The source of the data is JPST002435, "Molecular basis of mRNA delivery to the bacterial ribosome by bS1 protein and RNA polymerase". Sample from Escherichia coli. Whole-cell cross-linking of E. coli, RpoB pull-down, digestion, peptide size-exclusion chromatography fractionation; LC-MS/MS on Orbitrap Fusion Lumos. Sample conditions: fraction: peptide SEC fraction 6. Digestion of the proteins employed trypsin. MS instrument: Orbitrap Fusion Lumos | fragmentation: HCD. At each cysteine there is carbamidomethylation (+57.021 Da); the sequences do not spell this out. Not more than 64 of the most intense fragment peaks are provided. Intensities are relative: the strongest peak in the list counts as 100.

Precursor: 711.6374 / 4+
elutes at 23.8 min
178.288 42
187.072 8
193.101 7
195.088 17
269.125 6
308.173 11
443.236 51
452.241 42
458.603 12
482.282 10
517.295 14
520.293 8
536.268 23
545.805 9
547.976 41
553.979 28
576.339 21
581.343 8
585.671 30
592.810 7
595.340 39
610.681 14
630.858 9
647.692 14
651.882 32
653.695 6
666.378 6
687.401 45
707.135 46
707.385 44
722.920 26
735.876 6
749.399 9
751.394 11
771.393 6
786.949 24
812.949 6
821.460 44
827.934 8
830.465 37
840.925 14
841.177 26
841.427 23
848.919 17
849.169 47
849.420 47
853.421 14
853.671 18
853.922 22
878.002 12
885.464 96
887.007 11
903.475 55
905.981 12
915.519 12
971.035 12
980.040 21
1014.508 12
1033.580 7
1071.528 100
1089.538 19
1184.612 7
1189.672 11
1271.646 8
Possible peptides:
- GHIINKGEAIGVIAAQSIGE(-18.01)PGTQLTMR: uncertain
- GHIINKGEAIGVIAAQSIGEPGT(-18.01)QLTMR: outside chance
- GHIINKGEAIGVIAAQSIGEPGTQLT(-18.01)MR: outside chance
These differ only in where the modification sits.
Observed mass: 2842.520 Da
Fragment ions under the best match:
520.293 → y4
749.399 → y6
903.475 → y8
452.241 → y8++
1014.508 → y9
1071.528 → y10
536.268 → y10++
1184.612 → y11
592.810 → y11++
1271.646 → y12
735.876 → y14++
771.393 → y15++
827.934 → y16++
905.981 → y18++
195.088 → b2
308.173 → b3
1033.580 → b10
517.295 → b10++
545.805 → b11++
1189.672 → b12
595.340 → b12++
651.882 → b13++
687.401 → b14++
458.603 → b14+++
722.920 → b15++
482.282 → b15+++
786.949 → b16++
830.465 → b17++
553.979 → b17+++
887.007 → b18++
915.519 → b19++
610.681 → b19+++
971.035 → b20++
647.692 → b20+++
885.464 → y8-H2O
443.236 → y8-H2O++
821.460 → b17-H2O++
878.002 → b18-H2O++
707.135 → p-H2O++++
707.385 → p-NH3++++
187.072 → GE internal